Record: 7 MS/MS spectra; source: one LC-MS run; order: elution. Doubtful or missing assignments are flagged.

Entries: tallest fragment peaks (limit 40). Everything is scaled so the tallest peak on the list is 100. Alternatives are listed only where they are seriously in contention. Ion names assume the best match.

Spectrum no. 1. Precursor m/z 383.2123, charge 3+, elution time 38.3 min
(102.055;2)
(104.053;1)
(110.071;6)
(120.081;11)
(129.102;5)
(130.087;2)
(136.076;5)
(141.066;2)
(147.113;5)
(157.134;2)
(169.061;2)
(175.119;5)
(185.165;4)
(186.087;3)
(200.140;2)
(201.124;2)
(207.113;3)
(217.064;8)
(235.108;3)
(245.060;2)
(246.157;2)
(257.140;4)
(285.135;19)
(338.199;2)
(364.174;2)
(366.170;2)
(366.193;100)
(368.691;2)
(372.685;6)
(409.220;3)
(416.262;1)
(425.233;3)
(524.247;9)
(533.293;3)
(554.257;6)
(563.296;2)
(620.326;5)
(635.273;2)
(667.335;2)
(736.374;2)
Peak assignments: 147.113 = y1; 736.374 = y6; 368.691 = y6++; 425.233 = y7++; 186.087 = b2; 129.102 = y1-H2O; 130.087 = y1-NH3; 169.061 = b2-NH3; 110.071 = immonium H
Assignment: ANLLDHHSIK
Reliability: 90%
Theoretical neutral mass: 1146.6146 Da
Precursor neutral mass: 1146.615 Da

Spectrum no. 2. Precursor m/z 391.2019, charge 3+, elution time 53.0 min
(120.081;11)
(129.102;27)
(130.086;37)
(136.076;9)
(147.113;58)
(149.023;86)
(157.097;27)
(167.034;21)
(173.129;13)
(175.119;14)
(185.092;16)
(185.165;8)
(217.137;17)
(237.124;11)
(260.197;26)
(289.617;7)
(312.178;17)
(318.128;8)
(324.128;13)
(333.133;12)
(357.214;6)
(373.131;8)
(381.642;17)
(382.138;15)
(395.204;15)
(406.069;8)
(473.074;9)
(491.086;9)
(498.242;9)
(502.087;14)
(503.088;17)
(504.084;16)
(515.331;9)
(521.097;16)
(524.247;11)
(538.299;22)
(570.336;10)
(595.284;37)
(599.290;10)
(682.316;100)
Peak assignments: 175.119 = y1; 312.178 = y2; 498.242 = y4; 599.290 = y5
Assignment: M(+15.99)LVNVTADHR
Reliability: 90%
Theoretical neutral mass: 1170.5815 Da
Precursor neutral mass: 1170.584 Da

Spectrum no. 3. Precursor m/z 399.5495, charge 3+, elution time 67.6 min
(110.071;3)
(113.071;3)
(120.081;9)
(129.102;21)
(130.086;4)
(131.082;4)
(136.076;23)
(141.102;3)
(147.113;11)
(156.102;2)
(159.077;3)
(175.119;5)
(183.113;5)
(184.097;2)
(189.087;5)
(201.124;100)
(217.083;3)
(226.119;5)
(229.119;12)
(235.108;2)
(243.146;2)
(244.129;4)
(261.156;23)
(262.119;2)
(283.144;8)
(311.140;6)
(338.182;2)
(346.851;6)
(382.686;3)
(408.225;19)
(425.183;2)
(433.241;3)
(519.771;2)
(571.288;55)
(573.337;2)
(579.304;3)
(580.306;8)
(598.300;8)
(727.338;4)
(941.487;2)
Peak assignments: 175.119 = y1; 338.182 = y2; 598.300 = y4; 727.338 = y5; 229.119 = b2; 201.124 = a2; 136.076 = immonium Y
Assignment: LDLKEPYYR
Reliability: 95%
Theoretical neutral mass: 1195.6237 Da
Precursor neutral mass: 1195.627 Da

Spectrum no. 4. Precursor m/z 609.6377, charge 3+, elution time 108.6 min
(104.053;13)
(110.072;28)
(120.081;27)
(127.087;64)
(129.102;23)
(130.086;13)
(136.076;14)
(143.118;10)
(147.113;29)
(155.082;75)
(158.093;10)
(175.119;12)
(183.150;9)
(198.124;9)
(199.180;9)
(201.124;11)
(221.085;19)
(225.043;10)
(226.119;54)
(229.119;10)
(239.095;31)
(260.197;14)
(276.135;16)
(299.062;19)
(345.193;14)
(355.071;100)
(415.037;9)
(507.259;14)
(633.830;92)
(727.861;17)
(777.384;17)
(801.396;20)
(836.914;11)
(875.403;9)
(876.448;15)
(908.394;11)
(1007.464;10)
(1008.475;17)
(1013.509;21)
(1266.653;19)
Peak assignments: 147.113 = y1; 260.197 = y2; 777.384 = y7; 876.448 = y8; 1013.509 = y9; 507.259 = y9++; 1266.653 = y12; 633.830 = y12++; 727.861 = y14++; 801.396 = y15++; 836.914 = y16++; 155.082 = b2; 226.119 = b3; 129.102 = y1-H2O; 130.086 = y1-NH3; 127.087 = a2; 198.124 = a3; 276.135 = AFG internal; 104.053 = immonium M; 110.072 = immonium H; 120.081 = immonium F
Assignment: GPAFGMPGVHVDGMDVLK
Reliability: 99%
Theoretical neutral mass: 1825.8855 Da
Precursor neutral mass: 1825.891 Da

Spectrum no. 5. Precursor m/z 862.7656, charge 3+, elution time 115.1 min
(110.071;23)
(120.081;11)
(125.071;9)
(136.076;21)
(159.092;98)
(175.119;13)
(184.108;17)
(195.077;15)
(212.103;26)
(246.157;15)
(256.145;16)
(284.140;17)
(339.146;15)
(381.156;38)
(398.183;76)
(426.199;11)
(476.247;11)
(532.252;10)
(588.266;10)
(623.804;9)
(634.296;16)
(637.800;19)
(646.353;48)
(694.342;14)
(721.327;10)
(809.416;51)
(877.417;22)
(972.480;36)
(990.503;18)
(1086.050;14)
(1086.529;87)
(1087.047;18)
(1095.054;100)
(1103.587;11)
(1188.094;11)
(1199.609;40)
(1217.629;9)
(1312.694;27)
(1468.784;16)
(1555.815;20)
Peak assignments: 175.119 = y1; 246.157 = y2; 476.247 = y4; 646.353 = y6; 809.416 = y7; 972.480 = y8; 1086.529 = y9; 1199.609 = y10; 1312.694 = y11; 1468.784 = y13; 1555.815 = y14; 1095.054 = y20++; 1188.094 = y21++; 212.103 = b2; 398.183 = b3; 588.266 = b11++; 637.800 = b12++; 694.342 = b13++; 1086.050 = y20-H2O++; 195.077 = b2-NH3; 381.156 = b3-NH3; 184.108 = a2; 256.145 = PW-CO internal; 284.140 = PW internal; 426.199 = PNVD internal; 634.296 = PNVDAH internal; 110.071 = immonium H; 136.076 = immonium Y; 159.092 = immonium W
Assignment: NPWPNVDAHSGVLLNYYGLTEAR
Reliability: 99%
Theoretical neutral mass: 2585.2663 Da
Precursor neutral mass: 2585.275 Da

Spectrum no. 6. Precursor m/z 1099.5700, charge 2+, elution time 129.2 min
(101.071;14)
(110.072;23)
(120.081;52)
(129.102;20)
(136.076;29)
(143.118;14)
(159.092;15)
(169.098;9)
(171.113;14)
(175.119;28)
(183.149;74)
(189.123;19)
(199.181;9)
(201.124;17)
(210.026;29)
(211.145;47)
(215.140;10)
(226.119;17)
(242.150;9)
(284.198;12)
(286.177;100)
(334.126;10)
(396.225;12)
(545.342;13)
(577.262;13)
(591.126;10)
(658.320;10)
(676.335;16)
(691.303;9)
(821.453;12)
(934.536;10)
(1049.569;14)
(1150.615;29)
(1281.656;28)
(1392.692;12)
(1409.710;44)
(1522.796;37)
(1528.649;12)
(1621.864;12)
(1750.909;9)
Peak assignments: 175.119 = y1; 545.342 = y5; 821.453 = y7; 934.536 = y8; 1049.569 = y9; 1150.615 = y10; 1281.656 = y11; 1409.710 = y12; 1522.796 = y13; 676.335 = b7; 1392.692 = y12-NH3; 658.320 = b7-H2O; 101.071 = a2; 120.081 = immonium F
Assignment: GASFAEIIQMTDIFEGSIIR
Reliability: 90%
Theoretical neutral mass: 2197.1089 Da
Precursor neutral mass: 2197.125 Da

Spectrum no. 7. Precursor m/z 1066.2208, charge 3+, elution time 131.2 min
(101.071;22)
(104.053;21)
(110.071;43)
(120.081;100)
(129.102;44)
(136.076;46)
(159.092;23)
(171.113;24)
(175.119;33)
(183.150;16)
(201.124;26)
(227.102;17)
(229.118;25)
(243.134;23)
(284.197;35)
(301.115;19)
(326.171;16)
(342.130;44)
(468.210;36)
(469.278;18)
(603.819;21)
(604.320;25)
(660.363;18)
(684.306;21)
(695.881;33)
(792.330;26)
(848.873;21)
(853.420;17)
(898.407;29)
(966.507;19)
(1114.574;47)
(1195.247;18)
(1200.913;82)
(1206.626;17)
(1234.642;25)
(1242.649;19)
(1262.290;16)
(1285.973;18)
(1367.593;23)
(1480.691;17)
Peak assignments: 175.119 = y1; 1114.574 = y10; 229.118 = b2; 1206.626 = b10; 603.819 = b10++; 660.363 = b11++; 695.881 = b12++; 201.124 = a2; 101.071 = immonium Q; 104.053 = immonium M; 110.071 = immonium H; 120.081 = immonium F; 604.320 = b10++ iso1
Assignment: DIMQNHLLQILALFAMETPVSLDAEDIR
Reliability: 60%
Alternatives: none of these - 40%
Precursor neutral mass: 3195.641 Da

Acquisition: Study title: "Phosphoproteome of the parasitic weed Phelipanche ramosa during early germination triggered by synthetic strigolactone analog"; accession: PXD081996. The study examines protein phosphorylation changes in conditioned seeds of the root parasitic weed branched broomrape during early germination induced by the synthetic strigolactone analog rac-GR24. Conditioned seeds were treated with GR24 or water for 30 min and 6 h, and peptides before and after phosphopeptide enrichment were profiled. Only one run is deposited here. Proteins were digested with trypsin. Spectra were recorded on Orbitrap Exploris 240 using HCD fragmentation.